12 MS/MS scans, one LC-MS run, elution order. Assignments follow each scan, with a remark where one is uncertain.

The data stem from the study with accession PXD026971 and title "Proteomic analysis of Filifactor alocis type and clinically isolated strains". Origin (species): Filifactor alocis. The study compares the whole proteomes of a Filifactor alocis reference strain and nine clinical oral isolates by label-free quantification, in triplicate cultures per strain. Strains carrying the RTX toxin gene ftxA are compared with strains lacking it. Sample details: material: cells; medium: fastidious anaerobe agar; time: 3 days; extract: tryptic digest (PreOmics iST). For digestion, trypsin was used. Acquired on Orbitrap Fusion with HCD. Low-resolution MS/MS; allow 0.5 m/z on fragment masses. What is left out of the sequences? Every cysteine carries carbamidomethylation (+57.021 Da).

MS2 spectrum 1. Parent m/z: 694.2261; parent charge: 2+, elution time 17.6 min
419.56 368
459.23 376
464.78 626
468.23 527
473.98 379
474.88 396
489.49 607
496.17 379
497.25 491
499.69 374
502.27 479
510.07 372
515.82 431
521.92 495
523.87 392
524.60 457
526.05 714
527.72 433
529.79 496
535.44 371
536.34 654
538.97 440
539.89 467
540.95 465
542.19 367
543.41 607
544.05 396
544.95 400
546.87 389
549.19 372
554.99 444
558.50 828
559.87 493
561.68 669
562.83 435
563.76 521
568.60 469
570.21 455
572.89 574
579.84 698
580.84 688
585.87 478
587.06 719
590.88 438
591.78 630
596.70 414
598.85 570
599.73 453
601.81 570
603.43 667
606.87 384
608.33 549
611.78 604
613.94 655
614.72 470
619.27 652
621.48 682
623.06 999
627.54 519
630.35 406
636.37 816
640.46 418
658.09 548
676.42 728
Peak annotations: no assignments
Peptide candidates: unassigned

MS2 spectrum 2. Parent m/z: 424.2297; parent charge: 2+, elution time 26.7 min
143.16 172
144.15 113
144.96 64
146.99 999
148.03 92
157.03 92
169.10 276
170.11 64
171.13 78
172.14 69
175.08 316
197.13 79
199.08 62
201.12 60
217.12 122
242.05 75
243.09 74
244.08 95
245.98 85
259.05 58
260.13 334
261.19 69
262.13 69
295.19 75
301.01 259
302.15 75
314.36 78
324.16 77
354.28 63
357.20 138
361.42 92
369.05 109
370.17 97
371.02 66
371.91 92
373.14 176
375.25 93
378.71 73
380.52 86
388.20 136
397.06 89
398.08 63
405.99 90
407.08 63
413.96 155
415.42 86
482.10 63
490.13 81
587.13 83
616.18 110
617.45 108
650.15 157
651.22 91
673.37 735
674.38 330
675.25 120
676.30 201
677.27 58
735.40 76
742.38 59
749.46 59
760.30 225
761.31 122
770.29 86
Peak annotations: 260.13 = y2; 373.14 = y3; 616.18 = y5; 673.37 = y6; 760.30 = y7; 175.08 = b2; 242.05 = y2-H2O; 742.38 = y7-H2O; 157.03 = b2-H2O; 146.99 = y1 or a2; 415.42 = precursor-H2O 2+; 674.38 = y6 isotope; 761.31 = y7 isotope
Peptide candidates:
#1 SSGNELLK (good, 85%)

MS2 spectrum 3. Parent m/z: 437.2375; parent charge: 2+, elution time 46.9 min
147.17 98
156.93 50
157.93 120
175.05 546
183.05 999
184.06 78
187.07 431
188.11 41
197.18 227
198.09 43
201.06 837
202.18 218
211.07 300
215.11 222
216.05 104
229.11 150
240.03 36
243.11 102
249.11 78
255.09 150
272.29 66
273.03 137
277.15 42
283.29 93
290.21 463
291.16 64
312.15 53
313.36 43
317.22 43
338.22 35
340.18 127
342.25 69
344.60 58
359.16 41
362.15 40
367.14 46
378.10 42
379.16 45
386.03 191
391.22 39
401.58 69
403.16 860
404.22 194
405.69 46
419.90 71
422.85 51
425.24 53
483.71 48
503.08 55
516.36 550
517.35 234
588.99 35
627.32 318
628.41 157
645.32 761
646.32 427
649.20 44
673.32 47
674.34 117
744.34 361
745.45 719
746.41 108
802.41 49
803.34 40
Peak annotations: 175.05 = y1; 290.21 = y2; 403.16 = y3; 516.36 = y4; 645.32 = y5; 744.34 = y6; 229.11 = b2; 273.03 = y2-NH3; 211.07 = b2-H2O; 340.18 = b3-H2O; 201.06 = a2; 404.22 = y3 isotope; 517.35 = y4 isotope; 646.32 = y5 isotope
Peptide candidates:
#1 EVEILDR (firm, 98%)

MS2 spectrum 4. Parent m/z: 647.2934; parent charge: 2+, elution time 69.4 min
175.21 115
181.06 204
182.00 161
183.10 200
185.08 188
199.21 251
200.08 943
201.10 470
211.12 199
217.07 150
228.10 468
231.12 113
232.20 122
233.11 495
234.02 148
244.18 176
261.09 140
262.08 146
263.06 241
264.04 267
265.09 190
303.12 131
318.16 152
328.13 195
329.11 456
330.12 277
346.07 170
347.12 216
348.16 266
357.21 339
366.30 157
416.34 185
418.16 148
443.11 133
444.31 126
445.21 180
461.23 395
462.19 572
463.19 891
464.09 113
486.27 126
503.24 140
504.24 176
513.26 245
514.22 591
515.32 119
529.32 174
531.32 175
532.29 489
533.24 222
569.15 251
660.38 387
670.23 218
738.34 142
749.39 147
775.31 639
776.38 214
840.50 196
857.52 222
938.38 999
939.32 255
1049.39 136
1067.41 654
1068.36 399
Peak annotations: no assignments
Peptide candidates: unidentified

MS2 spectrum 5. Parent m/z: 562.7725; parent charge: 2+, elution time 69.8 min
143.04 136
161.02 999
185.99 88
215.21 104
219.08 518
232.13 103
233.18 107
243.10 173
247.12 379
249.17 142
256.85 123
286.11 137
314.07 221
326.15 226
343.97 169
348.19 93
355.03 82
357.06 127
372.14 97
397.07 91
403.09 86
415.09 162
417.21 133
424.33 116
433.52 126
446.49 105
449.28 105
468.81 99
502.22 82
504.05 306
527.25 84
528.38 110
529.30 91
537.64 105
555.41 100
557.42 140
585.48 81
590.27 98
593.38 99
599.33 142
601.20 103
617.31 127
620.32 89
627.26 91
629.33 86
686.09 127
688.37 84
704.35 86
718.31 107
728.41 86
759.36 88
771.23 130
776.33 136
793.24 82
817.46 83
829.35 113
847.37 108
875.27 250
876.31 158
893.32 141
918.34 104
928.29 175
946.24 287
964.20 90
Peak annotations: no assignments
Peptide candidates: no peptide assigned

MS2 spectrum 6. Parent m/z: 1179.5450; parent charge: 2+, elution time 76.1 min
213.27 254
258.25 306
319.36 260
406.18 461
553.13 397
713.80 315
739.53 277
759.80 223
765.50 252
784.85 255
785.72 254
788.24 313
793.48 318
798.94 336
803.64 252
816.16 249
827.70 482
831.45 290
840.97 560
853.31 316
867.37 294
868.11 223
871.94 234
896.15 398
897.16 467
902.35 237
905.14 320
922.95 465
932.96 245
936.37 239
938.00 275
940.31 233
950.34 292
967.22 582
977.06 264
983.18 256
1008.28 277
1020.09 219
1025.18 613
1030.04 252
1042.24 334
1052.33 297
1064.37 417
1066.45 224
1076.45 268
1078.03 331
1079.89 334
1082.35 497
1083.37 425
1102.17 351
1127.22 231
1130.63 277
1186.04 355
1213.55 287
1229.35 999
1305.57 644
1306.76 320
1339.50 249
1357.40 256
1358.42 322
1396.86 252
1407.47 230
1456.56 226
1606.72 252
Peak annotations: 406.18 = y4; 553.13 = y5; 896.15 = y10; 1025.18 = y11; 1082.35 = y12; 1229.35 = y13; 1357.40 = y14; 1456.56 = y15; 788.24 = b8; 902.35 = b9; 1008.28 = y11-NH3; 1339.50 = y14-H2O; 983.18 = b10-H2O; 1083.37 = y12 isotope
Peptide candidates:
#1 SGILDTNSNVQFGEGGAGTFSDGK (good, 90%)

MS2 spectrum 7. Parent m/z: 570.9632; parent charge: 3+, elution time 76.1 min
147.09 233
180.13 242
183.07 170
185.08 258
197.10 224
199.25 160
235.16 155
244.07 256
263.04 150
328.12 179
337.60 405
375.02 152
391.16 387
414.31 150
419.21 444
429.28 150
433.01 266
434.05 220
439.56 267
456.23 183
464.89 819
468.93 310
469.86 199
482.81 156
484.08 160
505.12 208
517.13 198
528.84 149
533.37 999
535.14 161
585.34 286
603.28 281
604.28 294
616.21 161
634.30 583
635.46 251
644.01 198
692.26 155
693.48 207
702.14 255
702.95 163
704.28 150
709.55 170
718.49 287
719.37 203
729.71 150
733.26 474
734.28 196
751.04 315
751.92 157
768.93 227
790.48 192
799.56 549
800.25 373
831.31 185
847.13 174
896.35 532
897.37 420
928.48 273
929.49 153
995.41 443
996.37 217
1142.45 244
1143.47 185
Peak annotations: 147.09 = y1; 391.16 = y3; 505.12 = y4; 634.30 = y5; 733.26 = y6; 896.35 = y7; 995.41 = y8; 1142.45 = y9; 693.48 = y11 2+; 751.04 = y12 2+; 799.56 = y13 2+; 533.37 = y13 3+; 709.55 = b12 2+; 616.21 = y5-H2O; 790.48 = y13-H2O 2+; 183.07 = a2; 635.46 = y5 isotope; 734.28 = y6 isotope; 996.37 = y8 isotope; 1143.47 = y9 isotope
Peptide candidates:
#1 LPDDKFVYVENPFK (firm, 99%)

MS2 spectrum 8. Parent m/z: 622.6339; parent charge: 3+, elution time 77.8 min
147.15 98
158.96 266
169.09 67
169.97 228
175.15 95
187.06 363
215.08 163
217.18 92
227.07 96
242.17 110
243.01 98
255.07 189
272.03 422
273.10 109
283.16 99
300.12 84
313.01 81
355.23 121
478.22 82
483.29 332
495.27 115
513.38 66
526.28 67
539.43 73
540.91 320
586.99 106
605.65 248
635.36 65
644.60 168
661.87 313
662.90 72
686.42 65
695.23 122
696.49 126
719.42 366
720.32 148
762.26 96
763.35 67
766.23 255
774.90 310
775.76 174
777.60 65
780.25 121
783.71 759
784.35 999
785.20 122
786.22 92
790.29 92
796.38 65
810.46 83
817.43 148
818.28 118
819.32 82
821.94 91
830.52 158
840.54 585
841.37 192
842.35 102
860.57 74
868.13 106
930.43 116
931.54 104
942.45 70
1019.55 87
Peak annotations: no assignments
Peptide candidates: unassigned

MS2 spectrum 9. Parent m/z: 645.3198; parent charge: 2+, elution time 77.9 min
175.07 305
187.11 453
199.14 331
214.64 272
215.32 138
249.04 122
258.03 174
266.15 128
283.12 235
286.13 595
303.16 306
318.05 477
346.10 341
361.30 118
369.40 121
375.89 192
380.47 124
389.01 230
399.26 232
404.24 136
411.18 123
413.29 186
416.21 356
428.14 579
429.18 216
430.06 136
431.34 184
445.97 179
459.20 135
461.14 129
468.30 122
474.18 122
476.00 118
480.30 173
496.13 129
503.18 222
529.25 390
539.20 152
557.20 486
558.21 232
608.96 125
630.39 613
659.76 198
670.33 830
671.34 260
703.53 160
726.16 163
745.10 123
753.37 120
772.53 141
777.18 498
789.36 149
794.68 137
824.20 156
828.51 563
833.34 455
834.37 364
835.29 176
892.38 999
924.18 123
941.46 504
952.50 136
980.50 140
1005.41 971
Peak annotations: no assignments
Peptide candidates: unknown

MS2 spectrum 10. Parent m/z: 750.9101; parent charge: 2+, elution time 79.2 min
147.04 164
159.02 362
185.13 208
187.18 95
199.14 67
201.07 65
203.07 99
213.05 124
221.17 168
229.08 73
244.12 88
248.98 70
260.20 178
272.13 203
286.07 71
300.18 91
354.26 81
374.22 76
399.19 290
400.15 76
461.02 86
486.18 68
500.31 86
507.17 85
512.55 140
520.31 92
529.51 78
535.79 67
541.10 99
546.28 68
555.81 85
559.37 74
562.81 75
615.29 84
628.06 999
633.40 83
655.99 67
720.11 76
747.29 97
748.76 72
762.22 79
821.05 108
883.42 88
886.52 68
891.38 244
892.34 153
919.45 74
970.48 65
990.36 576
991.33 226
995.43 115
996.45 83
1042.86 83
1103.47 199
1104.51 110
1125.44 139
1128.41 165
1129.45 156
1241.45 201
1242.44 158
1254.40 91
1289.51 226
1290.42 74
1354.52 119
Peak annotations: no assignments
Peptide candidates: no confident match

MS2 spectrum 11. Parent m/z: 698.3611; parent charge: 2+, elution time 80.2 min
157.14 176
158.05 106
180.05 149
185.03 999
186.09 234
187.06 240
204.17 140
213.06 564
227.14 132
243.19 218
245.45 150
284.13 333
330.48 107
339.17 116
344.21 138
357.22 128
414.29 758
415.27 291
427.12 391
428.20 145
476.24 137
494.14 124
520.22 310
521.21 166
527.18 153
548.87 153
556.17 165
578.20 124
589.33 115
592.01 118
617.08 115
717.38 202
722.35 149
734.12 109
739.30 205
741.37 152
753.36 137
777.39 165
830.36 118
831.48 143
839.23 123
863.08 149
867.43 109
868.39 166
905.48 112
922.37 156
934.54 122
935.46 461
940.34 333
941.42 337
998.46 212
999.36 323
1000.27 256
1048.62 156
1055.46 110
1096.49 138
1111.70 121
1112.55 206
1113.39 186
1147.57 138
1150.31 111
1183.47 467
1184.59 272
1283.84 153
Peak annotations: no assignments
Peptide candidates: no reliable match

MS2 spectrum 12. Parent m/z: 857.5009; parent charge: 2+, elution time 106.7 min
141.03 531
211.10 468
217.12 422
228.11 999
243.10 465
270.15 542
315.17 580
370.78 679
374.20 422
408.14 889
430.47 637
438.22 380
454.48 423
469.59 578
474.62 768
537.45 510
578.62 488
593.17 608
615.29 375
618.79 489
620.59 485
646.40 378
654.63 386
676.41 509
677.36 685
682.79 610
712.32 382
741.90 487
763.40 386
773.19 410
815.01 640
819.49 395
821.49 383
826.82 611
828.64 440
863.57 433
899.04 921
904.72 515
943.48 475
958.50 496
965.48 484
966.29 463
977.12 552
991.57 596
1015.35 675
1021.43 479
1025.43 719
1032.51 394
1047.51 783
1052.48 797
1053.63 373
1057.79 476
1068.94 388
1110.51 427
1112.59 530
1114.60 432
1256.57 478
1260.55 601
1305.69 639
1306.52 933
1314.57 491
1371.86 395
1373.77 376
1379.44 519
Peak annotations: 374.20 = y4; 677.36 = y7; 904.72 = y9; 1032.51 = y10; 1260.55 = y12; 1373.77 = y13; 228.11 = b3
Peptide candidates:
#1 GIGLLDIQNLFGVGAVK (tentative, 55%)